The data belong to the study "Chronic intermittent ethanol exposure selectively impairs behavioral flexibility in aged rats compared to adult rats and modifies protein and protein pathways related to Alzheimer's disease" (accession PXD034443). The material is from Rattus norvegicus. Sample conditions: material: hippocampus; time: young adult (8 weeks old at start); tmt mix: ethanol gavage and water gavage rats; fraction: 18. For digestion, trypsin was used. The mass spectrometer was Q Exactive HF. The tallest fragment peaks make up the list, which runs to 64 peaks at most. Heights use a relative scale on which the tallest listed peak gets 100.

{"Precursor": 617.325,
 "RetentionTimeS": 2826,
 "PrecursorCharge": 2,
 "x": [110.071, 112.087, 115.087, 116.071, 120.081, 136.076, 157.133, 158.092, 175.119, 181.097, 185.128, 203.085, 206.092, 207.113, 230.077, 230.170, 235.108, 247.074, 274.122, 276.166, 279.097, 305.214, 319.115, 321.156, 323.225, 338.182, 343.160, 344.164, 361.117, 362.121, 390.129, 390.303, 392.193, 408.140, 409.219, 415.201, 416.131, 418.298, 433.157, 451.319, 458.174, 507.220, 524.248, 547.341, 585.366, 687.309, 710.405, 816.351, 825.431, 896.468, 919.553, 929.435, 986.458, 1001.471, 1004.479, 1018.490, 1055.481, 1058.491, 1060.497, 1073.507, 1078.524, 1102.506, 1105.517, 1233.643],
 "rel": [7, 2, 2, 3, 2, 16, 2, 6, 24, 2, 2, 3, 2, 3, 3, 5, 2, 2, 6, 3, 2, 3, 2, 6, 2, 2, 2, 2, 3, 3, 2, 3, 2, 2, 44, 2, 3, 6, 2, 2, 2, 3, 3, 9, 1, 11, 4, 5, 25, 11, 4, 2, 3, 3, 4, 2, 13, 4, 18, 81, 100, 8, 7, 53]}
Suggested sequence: [+304.2071]-IEYDAYR
Match probability: 50%
Runners-up: [+304.2071]-LEYDAYR (prob. 50%)
Matched peaks for the first candidate: 1233.643 = precursor, 409.219 = y3, 825.431 = b4, 175.119 = y1, 136.076 = imm. Y, 687.309 = y5, 896.468 = b5, 547.341 = b2, 418.298 = b1, 321.156 = y2-NH3, 158.092 = y1-NH3, 816.351 = y6, 710.405 = b3, 305.214 = tag ion, 524.248 = y4, 390.303 = a1, 507.220 = y4-NH3, 392.193 = y3-NH3, 112.087 = imm. R-NH3, 338.182 = y2, 390.129 = internal EYD-H2O, 408.140 = internal EYD